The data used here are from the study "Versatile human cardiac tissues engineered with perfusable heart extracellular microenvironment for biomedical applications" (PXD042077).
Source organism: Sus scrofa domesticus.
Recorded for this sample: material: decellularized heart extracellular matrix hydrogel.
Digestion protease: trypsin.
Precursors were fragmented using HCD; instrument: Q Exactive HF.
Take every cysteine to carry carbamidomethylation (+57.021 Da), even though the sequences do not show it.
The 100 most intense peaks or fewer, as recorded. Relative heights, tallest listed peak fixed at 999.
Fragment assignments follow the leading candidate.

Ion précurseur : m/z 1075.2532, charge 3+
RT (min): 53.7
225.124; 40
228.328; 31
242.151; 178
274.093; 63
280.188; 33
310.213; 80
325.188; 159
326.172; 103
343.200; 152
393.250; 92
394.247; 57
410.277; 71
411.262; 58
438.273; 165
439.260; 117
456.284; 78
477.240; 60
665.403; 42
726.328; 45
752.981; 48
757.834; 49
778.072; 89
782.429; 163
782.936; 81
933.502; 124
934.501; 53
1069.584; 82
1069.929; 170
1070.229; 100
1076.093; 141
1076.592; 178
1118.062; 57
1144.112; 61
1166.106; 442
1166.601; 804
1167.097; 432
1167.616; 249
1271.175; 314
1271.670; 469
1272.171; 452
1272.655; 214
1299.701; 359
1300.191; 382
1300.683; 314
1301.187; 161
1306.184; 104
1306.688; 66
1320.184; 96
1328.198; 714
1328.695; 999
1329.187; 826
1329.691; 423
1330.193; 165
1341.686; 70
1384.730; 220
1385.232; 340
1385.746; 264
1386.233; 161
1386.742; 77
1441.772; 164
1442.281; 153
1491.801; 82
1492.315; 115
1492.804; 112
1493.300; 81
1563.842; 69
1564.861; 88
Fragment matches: 1328.70 y26(2+)+i, 1329.19 y26(2+)+2i, 1166.60 y22(2+)+i, 1328.20 y26(2+), 1271.67 y24(2+)+i, 1272.17 y24(2+)+2i, 1166.11 y22(2+), 1167.10 y22(2+)+2i, 1329.69 y26(2+)+3i, 1385.23 y27(2+)+i, 1271.18 y24(2+), 1385.75 y27(2+)+2i, 1384.73 y27(2+), 242.15 b2, 438.27 b4-18, 782.43 y14(2+), 325.19 b3-18, 343.20 b3, 933.50 y9, 439.26 b4-17, 1492.32 y29(2+)+i, 1492.80 y29(2+)+2i, 326.17 b3-17, 1069.58 parent-17(3+), 1491.80 y29(2+), 782.94 y14(2+)+i, 1493.30 y29(2+)+3i, 456.28 b4, 1563.84 y14, 477.24 y5, 934.50 y9+i, 665.40 b7-18, 225.12 b2-17
Leading candidate: QLTLLGGPIPNT[Formyl]GAALDFVLRDILTESAGSR
Assignment confidence: doubtful